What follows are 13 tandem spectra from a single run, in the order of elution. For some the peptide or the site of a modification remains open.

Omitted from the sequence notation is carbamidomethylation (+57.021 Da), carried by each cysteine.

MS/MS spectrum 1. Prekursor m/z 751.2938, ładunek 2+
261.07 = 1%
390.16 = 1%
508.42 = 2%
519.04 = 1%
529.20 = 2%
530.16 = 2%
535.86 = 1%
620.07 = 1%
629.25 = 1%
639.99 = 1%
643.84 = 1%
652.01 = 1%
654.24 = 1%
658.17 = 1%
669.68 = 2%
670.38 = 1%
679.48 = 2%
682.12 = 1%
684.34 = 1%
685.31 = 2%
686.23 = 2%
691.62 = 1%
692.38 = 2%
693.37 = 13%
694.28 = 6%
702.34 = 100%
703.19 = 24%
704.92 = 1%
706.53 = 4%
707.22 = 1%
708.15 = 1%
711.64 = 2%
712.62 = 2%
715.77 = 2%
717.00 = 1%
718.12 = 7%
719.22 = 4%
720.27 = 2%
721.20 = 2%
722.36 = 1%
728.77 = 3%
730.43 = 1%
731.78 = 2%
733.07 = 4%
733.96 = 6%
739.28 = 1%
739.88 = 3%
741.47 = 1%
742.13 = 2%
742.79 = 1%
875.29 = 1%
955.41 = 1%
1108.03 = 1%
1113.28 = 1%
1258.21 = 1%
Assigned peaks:
ion	m/z
p-H3PO4++	702.34
b_5+	529.20
Likeliest peptide: GRAEDEGS[Phospho]TEEGGK
ID confidence: favoured
Runners-up: GRAEDEGST[Phospho]EEGGK - outside chance
Positional isomers that this scan does not fully resolve.

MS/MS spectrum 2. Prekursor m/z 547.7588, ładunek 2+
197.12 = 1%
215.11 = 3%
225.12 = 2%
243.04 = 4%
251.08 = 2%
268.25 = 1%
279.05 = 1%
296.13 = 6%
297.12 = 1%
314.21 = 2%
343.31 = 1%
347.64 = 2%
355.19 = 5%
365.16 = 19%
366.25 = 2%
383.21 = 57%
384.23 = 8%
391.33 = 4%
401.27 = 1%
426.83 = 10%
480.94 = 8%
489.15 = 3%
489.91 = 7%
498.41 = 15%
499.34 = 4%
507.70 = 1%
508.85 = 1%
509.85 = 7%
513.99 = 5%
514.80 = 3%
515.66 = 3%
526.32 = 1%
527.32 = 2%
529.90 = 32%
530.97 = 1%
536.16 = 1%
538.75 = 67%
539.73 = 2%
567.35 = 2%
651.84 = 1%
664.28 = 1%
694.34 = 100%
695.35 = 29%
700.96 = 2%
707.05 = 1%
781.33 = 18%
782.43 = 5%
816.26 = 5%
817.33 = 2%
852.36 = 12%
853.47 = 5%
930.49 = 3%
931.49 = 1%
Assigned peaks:
ion	m/z
y_6+	694.34
p-H2O++	538.75
b_4-H2O+	383.21
y_6+ isotope	695.35
y_7+	781.33
b_5+	498.41
y_8+	852.36
y_8++	426.83
b_4-H2O+ isotope	384.23
b_3-H2O+	296.13
y_7+ isotope	782.43
y_8+ isotope	853.47
b_2+	243.04
y_7++	391.33
a_2+	215.11
b_9-H2O+	930.49
b_9-H2O+ isotope	931.49
Likeliest peptide: EIASPSS[Phospho]PVK
ID confidence: probable
Runners-up: EIASPS[Phospho]SPVK - outside chance
Positional isomers that this scan does not fully resolve.

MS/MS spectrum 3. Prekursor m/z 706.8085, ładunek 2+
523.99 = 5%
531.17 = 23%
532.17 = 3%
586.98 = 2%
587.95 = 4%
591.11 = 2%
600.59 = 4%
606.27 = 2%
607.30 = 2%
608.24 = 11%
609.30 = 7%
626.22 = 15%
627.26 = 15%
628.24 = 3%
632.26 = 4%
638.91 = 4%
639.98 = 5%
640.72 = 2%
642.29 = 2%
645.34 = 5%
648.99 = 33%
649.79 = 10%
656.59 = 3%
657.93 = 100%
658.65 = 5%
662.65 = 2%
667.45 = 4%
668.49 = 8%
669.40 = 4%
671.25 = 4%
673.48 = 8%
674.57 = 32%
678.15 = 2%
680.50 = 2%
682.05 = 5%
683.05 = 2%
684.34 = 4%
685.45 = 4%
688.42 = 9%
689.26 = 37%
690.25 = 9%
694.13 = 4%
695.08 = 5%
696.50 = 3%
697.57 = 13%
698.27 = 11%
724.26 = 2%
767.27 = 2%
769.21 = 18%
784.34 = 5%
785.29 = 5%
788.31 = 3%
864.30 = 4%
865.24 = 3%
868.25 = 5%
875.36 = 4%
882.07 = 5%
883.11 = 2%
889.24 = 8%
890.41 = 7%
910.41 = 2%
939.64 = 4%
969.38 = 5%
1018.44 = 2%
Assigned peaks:
ion	m/z
p-H3PO4++	657.93
y_7+	689.26
y_5+	531.17
b_6-H3PO4+	626.22
p-H2O++	697.57
b_5-NH3+	608.24
y_7+ isotope	690.25
y_9+	889.24
b_8-H3PO4+	784.34
b_4+	523.99
y_6+	632.26
b_8-H2O+	864.30
y_5+ isotope	532.17
y_8+	788.31
b_6+	724.26
y_10+	1018.44
Likeliest peptide: NS[Phospho]LETVGTPDSGR
ID confidence: favoured
Runners-up: NSLET[Phospho]VGTPDSGR - outside chance
Positional isomers that this scan does not fully resolve.

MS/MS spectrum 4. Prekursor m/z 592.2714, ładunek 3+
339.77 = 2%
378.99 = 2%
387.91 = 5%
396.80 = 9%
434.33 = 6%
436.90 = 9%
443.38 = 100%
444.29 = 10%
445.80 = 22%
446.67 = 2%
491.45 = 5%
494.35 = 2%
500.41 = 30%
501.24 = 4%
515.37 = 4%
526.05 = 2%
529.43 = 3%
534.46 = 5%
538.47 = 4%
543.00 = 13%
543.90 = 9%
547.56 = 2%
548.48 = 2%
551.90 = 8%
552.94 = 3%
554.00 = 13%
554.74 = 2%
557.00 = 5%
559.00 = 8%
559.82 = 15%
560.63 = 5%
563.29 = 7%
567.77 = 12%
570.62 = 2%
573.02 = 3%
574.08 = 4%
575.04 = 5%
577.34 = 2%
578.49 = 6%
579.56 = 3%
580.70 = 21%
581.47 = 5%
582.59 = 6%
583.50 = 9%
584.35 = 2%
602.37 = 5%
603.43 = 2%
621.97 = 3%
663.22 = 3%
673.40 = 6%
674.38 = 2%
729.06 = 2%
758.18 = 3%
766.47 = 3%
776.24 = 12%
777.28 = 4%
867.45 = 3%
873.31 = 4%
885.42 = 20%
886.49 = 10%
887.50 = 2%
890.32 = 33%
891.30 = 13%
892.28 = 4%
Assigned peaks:
ion	m/z
y_9++	443.38
b_8+	890.32
y_10++	500.41
b_8++	445.80
y_9+	885.42
p-H3PO4+++	559.82
b_8+ isotope	891.30
b_7+	776.24
y_9+ isotope	886.49
b_8-H2O++	436.90
b_8-H3PO4++	396.80
b_10++	551.90
y_7+	673.40
y_6+	602.37
b_11-H3PO4++	538.47
y_5+	515.37
b_7+ isotope	777.28
b_6+	663.22
y_7+ isotope	674.38
y_6+ isotope	603.43
Likeliest peptide: SHSS[Phospho]PSLNPDASPVTAK
ID confidence: uncertain
Runners-up: S[Phospho]HSSPSLNPDASPVTAK - outside chance; SHS[Phospho]SPSLNPDASPVTAK - outside chance
Positional isomers that this scan does not fully resolve.

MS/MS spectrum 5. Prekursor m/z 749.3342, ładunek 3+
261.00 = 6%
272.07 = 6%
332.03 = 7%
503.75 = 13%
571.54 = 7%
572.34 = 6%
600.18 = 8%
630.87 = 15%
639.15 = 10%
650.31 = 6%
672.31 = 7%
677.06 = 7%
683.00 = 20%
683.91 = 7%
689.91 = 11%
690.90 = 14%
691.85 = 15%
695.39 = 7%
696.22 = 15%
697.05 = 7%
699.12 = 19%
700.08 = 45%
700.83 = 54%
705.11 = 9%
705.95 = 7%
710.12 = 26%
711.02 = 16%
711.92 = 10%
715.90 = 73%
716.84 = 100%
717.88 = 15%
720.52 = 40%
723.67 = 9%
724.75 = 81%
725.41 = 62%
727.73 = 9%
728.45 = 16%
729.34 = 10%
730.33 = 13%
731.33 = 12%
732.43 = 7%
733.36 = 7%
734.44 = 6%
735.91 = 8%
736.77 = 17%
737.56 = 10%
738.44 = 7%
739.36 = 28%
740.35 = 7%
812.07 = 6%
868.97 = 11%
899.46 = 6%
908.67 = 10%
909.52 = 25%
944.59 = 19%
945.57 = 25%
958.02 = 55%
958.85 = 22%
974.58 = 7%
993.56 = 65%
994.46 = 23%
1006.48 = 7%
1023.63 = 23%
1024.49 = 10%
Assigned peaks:
ion	m/z
p-H3PO4+++	716.84
y_18++	993.56
y_17++	958.02
y_9+ or y_16++	909.52
b_17-H2O++ or y_18-H3PO4++	944.59
y_10++	503.75
y_17+++	639.15
y_10+	1006.48
b_3+	332.03
b_13-H3PO4++	733.36
y_15-H3PO4++	812.07
b_2+	261.00
Likeliest peptide: IM[Oxidation]APPERDM[Oxidation]S[Phospho]PPEGDVAPPK
ID confidence: probable

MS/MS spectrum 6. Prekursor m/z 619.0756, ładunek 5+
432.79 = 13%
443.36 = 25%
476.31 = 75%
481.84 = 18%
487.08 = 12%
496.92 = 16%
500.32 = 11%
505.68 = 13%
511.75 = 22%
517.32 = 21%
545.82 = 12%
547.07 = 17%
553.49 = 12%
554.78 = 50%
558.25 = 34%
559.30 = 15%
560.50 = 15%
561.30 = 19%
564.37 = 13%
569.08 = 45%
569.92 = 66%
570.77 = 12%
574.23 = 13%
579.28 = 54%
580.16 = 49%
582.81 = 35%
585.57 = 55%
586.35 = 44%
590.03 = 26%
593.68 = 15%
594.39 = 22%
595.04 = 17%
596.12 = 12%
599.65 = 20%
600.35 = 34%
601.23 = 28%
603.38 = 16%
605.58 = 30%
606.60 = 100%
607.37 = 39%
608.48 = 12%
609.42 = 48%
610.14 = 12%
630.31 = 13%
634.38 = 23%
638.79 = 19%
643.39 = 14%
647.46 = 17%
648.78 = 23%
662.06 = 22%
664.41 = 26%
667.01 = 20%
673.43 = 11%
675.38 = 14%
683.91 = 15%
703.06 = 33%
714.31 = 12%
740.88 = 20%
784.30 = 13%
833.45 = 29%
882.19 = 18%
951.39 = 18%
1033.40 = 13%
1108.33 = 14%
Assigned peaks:
ion	m/z
y_11++	476.31
y_14++	582.81
y_6+	558.25
p-H3PO4^5	599.65
y_11+	951.39
b_8+	882.19
y_6+ isotope	559.30
b_10+	1108.33
b_8-H3PO4+	784.30
Likeliest peptide: S[Phospho]EGAAEEQPEPAPAPEQEAAAPGPAAGGEAPK
ID confidence: probable

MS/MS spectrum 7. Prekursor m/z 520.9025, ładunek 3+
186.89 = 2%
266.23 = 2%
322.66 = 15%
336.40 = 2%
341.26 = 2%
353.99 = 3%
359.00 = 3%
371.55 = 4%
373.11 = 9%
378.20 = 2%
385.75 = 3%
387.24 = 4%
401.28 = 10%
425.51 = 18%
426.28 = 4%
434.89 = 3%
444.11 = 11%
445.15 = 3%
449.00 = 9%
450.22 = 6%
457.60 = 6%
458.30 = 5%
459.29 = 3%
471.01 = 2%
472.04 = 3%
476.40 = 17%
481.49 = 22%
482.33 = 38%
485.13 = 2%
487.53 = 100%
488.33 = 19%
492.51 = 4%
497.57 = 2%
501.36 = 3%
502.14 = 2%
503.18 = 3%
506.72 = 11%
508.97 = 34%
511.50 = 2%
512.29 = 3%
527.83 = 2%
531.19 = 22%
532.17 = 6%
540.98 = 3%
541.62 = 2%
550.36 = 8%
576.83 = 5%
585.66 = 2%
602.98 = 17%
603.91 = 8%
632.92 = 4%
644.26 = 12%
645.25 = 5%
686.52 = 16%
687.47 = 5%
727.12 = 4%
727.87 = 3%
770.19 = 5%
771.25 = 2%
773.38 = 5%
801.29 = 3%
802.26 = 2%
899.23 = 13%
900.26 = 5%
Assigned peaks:
ion	m/z
y_5+	531.19
y_6++	322.66
b_8-H2O+	899.23
y_6+	644.26
y_4+	444.11
b_9-H2O++	506.72
y_3+	373.11
y_5+ isotope	532.17
b_7-H2O+	770.19
y_6+ isotope	645.25
b_8-H2O+ isotope	900.26
y_7+	773.38
y_12++	632.92
y_7++	387.24
y_4+ isotope	445.15
b_7-H2O+ isotope	771.25
Likeliest peptide: ES[Phospho]PSHGLELSAPEK
ID confidence: secure

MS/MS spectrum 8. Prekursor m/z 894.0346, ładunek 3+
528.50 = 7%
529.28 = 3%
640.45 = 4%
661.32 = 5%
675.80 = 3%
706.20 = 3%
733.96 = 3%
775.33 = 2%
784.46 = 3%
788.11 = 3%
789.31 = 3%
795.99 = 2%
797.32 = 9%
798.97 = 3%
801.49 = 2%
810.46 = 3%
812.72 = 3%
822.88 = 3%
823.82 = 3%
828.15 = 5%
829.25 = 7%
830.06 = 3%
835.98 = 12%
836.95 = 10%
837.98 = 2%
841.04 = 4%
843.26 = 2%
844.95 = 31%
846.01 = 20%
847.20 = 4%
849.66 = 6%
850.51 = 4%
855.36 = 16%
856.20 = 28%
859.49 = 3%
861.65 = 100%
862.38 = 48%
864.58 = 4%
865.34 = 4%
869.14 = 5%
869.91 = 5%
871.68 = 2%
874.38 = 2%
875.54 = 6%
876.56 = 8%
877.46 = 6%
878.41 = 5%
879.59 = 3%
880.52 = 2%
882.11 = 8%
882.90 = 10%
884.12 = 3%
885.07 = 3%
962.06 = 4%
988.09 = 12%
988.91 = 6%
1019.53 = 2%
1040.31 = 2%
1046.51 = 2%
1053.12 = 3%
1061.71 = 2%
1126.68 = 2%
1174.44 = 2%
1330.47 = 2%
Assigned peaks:
ion	m/z
p-H3PO4+++	861.65
y_17++ or b_7-NH3+	856.20
b_7-H2O+ or y_18-H3PO4++	855.36
y_19++	988.09
y_12++	640.45
y_13++	675.80
b_6+	706.20
b_12+	1330.47
Likeliest peptide: LQSTEFS[Phospho]PSGSEAGS[Phospho]PGLQNGEGQR
ID confidence: favoured
Runners-up: LQSTEFSPSGS[Phospho]EAGS[Phospho]PGLQNGEGQR - outside chance
Positional isomers that this scan does not fully resolve.

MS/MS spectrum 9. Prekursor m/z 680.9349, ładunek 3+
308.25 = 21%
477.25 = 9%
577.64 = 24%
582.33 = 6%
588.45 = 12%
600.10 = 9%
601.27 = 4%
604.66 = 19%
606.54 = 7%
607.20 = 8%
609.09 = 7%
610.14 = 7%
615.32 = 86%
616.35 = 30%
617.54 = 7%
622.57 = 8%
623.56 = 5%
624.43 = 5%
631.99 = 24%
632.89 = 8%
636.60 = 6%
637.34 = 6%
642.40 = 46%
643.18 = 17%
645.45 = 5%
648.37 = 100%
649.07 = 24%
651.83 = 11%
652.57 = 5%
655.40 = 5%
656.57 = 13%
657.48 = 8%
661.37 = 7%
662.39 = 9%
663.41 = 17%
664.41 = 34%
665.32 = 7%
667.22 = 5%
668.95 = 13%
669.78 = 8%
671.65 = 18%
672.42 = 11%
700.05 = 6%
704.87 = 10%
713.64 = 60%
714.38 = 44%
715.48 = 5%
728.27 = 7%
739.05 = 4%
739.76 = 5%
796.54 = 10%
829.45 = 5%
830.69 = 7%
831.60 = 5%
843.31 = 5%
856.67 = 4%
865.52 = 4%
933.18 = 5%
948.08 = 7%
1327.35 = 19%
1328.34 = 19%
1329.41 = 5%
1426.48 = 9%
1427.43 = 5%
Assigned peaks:
ion	m/z
p-H3PO4+++	648.37
y_5+	615.32
b_12++	713.64
y_6+	714.38
b_11++	664.41
y_5+ isotope	616.35
y_5++	308.25
b_12-H3PO4+	1328.34
b_11+	1327.35
b_12-H2O++	704.87
y_13++	796.54
b_12+	1426.48
y_10++	600.10
b_6+	728.27
b_16++	948.08
b_11-H2O++	655.40
b_12+ isotope	1427.43
b_7+	843.31
b_12-H3PO4+ isotope	1329.41
y_7+	829.45
y_6+ isotope	715.48
y_12++	739.05
Likeliest peptide: SAYQDYDS[Phospho]DSDVPEELK
ID confidence: favoured
Runners-up: SAYQDYDSDS[Phospho]DVPEELK - outside chance
Positional isomers that this scan does not fully resolve.

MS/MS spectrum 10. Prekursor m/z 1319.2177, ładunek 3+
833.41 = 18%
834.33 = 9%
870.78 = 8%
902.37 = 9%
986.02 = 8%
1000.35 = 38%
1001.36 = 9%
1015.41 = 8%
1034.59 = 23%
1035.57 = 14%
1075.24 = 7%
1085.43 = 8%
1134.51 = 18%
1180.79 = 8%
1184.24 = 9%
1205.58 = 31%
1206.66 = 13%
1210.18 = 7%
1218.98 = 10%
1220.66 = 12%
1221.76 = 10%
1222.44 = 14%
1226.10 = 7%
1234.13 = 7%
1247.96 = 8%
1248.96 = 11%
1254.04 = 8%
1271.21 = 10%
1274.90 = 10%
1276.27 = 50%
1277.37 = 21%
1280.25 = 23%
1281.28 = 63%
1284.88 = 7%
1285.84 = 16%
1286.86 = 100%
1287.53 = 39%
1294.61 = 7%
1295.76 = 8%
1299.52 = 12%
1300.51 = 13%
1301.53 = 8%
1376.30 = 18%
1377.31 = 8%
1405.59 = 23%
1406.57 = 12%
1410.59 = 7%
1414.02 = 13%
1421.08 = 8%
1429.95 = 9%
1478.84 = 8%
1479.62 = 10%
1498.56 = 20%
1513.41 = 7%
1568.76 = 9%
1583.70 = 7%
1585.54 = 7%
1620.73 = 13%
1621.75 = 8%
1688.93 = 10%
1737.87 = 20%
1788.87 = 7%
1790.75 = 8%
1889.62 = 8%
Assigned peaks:
ion	m/z
p-H3PO4+++	1286.86
y_22++	1276.27
y_8+	1000.35
b_12+	1205.58
y_18++	1034.59
b_14+	1405.59
b_25-H3PO4++	1280.25
y_31++	1737.87
y_13+	1498.56
b_11+	1134.51
y_7+	833.41
y_24++	1376.30
b_16+	1620.73
b_12+ isotope	1206.66
y_11+	1299.52
b_23-H2O++	1220.66
b_14+ isotope	1406.57
y_31-H3PO4++ or y_30++	1688.93
y_8+ isotope	1001.36
y_8-H3PO4+	902.37
y_7+ isotope	834.33
b_28-H3PO4++	1429.95
b_28++	1478.84
b_16+ isotope	1621.75
b_18-H3PO4+	1790.75
y_9-H3PO4+	1015.41
y_15++	870.78
b_23-H3PO4++	1180.79
y_12-NH3+	1410.59
b_29-H3PO4++	1513.41
Likeliest peptide: APSPEPPTEEVAAETNST[Phospho]PDDLEAQDALS[Phospho]PETTEEK
ID confidence: uncertain
Runners-up: APSPEPPTEEVAAETNS[Phospho]TPDDLEAQDALS[Phospho]PETTEEK - outside chance; APSPEPPTEEVAAET[Phospho]NSTPDDLEAQDALS[Phospho]PETTEEK - outside chance
Positional isomers that this scan does not fully resolve.

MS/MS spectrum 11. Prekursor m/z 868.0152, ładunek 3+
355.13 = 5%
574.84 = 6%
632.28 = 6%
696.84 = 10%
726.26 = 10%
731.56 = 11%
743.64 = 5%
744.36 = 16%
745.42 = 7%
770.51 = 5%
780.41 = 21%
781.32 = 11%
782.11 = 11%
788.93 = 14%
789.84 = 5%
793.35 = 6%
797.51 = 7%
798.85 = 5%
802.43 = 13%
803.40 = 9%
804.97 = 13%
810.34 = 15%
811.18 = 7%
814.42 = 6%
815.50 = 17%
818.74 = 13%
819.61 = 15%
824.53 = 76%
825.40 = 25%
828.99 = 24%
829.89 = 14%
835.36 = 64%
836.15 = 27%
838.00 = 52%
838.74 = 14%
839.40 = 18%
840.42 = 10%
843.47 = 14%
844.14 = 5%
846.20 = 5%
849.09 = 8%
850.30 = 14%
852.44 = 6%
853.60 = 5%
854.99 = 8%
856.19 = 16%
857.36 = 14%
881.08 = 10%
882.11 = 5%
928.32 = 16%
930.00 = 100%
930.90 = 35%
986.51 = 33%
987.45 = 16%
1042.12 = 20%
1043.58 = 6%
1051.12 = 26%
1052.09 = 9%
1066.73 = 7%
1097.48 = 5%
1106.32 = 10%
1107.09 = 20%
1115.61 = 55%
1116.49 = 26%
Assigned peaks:
ion	m/z
y_15++ or b_17-H3PO4++	930.00
y_14-H3PO4++	824.53
p-H3PO4+++	835.36
y_18++	1115.61
y_13++	838.00
y_16++	986.51
y_17++	1051.12
y_12++	780.41
b_8-H2O+	839.40
b_9+	928.32
b_7+	744.36
y_13-H3PO4++	788.93
b_15++	850.30
y_15-H3PO4++	881.08
b_7-H2O+	726.26
y_11++	696.84
b_8-H2O+ isotope	840.42
y_21+++	849.09
b_7+ isotope	745.42
y_18-H3PO4++	1066.73
y_10++	632.28
y_9++	574.84
b_4-H2O+	355.13
Likeliest peptide: GDSIEEILADS[Phospho]EDEDEEEERGR
ID confidence: probable

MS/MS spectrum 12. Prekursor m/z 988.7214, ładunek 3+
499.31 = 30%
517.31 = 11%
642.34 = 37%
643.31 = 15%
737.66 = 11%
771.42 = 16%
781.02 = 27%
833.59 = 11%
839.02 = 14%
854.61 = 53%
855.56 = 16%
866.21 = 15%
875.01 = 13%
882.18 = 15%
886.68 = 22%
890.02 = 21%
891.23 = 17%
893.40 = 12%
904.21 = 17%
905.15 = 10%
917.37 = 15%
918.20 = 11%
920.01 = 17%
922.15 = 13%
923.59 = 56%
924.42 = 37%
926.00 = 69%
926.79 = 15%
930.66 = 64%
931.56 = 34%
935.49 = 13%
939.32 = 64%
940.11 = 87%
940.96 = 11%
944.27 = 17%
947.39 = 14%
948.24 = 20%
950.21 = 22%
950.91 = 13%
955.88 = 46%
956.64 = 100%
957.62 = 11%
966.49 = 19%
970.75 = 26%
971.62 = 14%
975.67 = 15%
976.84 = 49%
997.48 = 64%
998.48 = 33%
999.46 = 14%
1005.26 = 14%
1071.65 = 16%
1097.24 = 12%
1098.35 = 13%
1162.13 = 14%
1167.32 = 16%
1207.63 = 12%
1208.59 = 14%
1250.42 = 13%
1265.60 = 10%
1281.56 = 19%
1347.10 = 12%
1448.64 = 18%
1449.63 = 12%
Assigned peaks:
ion	m/z
y_8+	997.48
y_14++	854.61
p-H3PO4+++	955.88
y_5+	642.34
y_8+ isotope	998.48
y_8++	499.31
y_13++	781.02
b_22-H2O++	1281.56
y_15++ or y_23+++	904.21
y_6+	771.42
y_5+ isotope	643.31
y_16++	947.39
b_20++	1162.13
y_17++	1005.26
y_19++	1098.35
b_17-H3PO4++	935.49
y_10+	1207.63
Likeliest peptide: SS[Phospho]TCS[Phospho]SGEDSVFSHEPLPEEPCLPR
ID confidence: outside chance
Runners-up: SS[Phospho]TCSS[Phospho]GEDSVFSHEPLPEEPCLPR - outside chance; S[Phospho]STCS[Phospho]SGEDSVFSHEPLPEEPCLPR - outside chance; S[Phospho]STCSS[Phospho]GEDSVFSHEPLPEEPCLPR - outside chance
Positional isomers that this scan does not fully resolve.

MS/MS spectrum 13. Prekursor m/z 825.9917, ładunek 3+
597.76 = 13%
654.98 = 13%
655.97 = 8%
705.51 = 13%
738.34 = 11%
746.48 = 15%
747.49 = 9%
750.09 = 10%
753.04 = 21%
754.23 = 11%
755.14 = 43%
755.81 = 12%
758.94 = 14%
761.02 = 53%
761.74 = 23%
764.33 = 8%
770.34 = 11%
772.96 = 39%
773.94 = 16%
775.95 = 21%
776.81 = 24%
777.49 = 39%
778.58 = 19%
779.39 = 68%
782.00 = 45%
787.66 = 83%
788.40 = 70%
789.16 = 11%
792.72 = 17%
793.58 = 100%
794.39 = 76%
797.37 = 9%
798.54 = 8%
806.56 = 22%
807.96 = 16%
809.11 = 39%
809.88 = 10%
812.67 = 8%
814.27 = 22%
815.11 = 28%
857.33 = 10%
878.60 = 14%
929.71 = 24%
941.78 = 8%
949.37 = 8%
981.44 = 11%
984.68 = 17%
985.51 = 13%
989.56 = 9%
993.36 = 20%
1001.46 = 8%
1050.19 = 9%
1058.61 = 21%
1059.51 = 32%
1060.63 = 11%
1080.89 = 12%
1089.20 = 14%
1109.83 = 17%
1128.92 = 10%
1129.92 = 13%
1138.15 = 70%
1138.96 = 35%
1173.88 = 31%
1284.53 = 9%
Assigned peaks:
ion	m/z
p-H3PO4+++	793.58
b_8+	809.11
y_18++	1058.61
y_11++	654.98
y_5+	738.34
Likeliest peptide: MAGTMETSEMVNGAAEQRTS[Phospho]S[Phospho]K
ID confidence: outside chance
Runners-up: MAGTMETSEMVNGAAEQRT[Phospho]SS[Phospho]K - outside chance; MAGTMETSEMVNGAAEQRT[Phospho]S[Phospho]SK - outside chance; MAGTMET[Phospho]SEMVNGAAEQRTSS[Phospho]K - outside chance
Positional isomers that this scan does not fully resolve.

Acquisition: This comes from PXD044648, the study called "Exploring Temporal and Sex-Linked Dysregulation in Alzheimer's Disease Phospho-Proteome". This sample is of Mus musculus origin. Enzyme: trypsin. For these measurements the instrument was LTQ Orbitrap Elite and fragmentation was done by CID. The fragment scans are low resolution (about ±0.5 m/z).